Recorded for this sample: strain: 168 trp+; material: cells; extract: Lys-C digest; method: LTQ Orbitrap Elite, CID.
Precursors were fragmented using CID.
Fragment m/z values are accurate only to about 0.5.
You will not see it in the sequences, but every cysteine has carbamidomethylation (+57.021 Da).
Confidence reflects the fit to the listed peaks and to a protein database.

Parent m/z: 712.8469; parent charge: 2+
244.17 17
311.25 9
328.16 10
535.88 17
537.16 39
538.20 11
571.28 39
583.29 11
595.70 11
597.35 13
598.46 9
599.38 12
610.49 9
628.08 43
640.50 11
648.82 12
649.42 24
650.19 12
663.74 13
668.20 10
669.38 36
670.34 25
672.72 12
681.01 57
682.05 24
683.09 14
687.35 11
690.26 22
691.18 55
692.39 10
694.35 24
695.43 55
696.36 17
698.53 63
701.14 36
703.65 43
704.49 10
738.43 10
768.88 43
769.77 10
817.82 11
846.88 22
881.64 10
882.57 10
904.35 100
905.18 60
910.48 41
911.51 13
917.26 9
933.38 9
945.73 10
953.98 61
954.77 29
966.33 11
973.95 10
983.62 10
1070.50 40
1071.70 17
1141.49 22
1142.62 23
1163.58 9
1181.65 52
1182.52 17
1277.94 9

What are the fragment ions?
244.17 -> y2+, 535.88 -> y9++, 571.28 -> y10++, 628.08 -> y11++, 669.38 -> b7-H2O+, 687.35 -> b7+, 703.65 -> parent-H2O++, 738.43 -> y6+, 910.48 -> y8+, 911.51 -> y8+ isotope, 1070.50 -> y9+, 1071.70 -> y9+ isotope, 1141.49 -> y10+, 1163.58 -> b11-H2O+, 1181.65 -> b11+, 1182.52 -> b11+ isotope

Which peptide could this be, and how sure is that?
1. GIIACGDDEHLPK (prob. 0.99)

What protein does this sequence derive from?
UDP-N-acetylmuramate--L-alanine ligase (murC, P40778), residues 199 to 211.

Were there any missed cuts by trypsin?
It has none.

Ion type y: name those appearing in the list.
y2, y6, y8, y9, y10 and y11.

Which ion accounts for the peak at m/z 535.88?
Peak m/z 535.88 -> y9++: the last 9 residues (CGDDEHLPK), charge 2+.